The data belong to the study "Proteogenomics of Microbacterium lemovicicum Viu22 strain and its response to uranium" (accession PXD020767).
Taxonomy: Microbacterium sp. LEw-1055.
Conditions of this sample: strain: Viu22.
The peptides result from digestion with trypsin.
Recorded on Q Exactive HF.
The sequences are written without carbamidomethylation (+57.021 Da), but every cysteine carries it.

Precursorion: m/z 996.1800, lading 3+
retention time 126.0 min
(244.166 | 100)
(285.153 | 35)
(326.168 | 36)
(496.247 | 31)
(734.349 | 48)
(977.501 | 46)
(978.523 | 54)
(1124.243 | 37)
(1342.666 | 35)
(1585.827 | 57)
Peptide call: GVQPMLDAVVDYLPSPLDVPAIEAHDPK
Estimated confidence: uncertain
Next best: none in contention
Assigned peaks:
244.166 y2
285.153 b3
326.168 int PLD
496.247 y4
977.501 y9
1342.666 y25-H2O²⁺
1585.827 y15